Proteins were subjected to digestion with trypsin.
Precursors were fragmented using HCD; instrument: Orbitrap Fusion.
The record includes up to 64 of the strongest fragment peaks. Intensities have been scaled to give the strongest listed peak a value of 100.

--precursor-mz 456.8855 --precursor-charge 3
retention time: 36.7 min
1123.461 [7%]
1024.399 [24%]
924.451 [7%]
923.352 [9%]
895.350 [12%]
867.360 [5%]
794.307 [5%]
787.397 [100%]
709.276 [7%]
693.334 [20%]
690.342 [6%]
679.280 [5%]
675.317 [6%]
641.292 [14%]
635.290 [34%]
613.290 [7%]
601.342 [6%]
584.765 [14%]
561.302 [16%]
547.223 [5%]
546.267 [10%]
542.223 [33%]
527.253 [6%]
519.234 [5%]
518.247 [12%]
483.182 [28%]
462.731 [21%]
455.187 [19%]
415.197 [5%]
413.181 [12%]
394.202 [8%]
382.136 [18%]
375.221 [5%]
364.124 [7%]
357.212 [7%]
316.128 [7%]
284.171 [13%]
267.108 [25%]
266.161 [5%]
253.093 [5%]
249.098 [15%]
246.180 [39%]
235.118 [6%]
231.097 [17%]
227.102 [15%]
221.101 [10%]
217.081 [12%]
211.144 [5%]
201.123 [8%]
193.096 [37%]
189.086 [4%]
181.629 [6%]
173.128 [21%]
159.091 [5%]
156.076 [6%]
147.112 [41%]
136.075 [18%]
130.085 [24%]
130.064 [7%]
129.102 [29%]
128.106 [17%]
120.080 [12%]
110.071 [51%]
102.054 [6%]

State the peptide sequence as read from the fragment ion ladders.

Precursor m/z 456.8855 at 3+ works out to 1367.635 Da neutral mass.

y ions: C-terminus first, starting mass water plus a proton (19.018):
y1 147.112: +128.094 = K
y2 246.180: +99.068 = V
y3 375.221: +129.041 = E
y4 561.302: +186.081 = W
y5 690.342: +129.040 = E
y6 787.397: +97.055 = P
y7 924.451: +137.054 = H
Last y ion to whole peptide (MH+): 444.19 = an open gap

b series, read from the N-terminus, starting from a proton (1.007):
b2 201.123: +200.116 = maybe L/I + S, or T + V; order not shown
b? 1123.461: +922.338 = an open gap
(MH+ - H2O) less the final b ion: 227.17 = maybe K + V; order not shown

b 201.123 plus y 924.451 differs from the neutral mass plus two protons by 244.08 = maybe D + E, or M(+15.99) + P; order not shown

Putting the steps together: (200.116 Da)(244.08 Da)HPEWEVK. This is not a full sequence.

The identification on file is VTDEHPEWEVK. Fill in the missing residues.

VT weighs 200.116, for the gap of 200.116.
DE weighs 244.070, for the gap of 244.08.
Peptide mass: 1367.636 Da (calculated).

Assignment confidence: 0.99
Ions assigned:
- 102.054: E immonium
- 110.071: H immonium
- 129.102: y1-H2O
- 130.085: y1-NH3
- 147.112: y1
- 159.091: W immonium
- 173.128: a2
- 189.086: TD-CO internal
- 201.123: b2
- 217.081: TD internal
- 227.102: PE internal
- 235.118: HP internal
- 246.180: y2
- 249.098: EH-H2O internal
- 267.108: EH internal
- 316.128: EW internal
- 357.212: y3-H2O
- 364.124: DEH-H2O internal
- 375.221: y3
- 382.136: DEH internal
- 394.202: y6^2+
- 413.181: PEW internal
- 415.197: WEV internal
- 462.731: y7^2+
- 483.182: TDEH internal
- 518.247: y8-H2O^2+
- 527.253: y8^2+
- 542.223: PEWE internal
- 561.302: y4
- 584.765: y9^2+
- 635.290: y10^2+
- 641.292: PEWEV internal
- 690.342: y5
- 787.397: y6
- 924.451: y7
- 1123.461: b9